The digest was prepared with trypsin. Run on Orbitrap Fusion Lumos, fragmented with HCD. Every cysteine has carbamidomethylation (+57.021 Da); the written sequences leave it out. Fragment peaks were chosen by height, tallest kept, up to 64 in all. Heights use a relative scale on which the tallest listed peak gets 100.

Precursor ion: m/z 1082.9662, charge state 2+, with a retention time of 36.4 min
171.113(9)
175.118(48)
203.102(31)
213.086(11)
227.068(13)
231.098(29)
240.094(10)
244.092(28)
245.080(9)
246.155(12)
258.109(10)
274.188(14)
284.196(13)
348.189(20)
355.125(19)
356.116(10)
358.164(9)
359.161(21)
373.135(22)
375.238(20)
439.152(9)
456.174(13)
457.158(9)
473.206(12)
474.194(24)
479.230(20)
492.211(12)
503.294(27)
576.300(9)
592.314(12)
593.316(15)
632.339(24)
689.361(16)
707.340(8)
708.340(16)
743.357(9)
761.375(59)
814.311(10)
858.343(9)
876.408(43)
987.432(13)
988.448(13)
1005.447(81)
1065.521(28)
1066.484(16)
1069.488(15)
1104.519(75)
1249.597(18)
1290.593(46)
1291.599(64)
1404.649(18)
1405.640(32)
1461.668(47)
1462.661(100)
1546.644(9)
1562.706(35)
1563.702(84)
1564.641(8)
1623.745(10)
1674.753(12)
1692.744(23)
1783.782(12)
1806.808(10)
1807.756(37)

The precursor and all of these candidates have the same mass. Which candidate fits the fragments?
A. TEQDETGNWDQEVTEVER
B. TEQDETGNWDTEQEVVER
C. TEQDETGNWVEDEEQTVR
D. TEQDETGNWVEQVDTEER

Selected: C, TEQDETGNWVEDEEQTVR. For the b and y ions, the match counts are 9 for A, 9 for B, 16 for C and 11 for D.

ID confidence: 99%
Ions assigned: 175.12 (y1) | 203.10 (a2) | 213.09 (b2-H2O) | 231.10 (b2) | 244.09 (int QD) | 258.11 (int EQ) | 274.19 (y2) | 355.13 (int EQD-H2O) | 359.16 (b3) | 373.14 (int EQD) | 375.24 (y3) | 456.17 (b4-H2O) | 457.16 (b4-NH3) | 503.29 (y4) | 632.34 (y5) | 743.36 (y6-H2O) | 761.38 (y6) | 876.41 (y7) | 987.43 (y8-H2O) | 1005.45 (y8) | 1104.52 (y9) | 1290.59 (y10) | 1291.60 (y10 M+1) | 1404.65 (y11) | 1461.67 (y12) | 1562.71 (y13) | 1674.75 (y14-NH3) | 1806.81 (y15)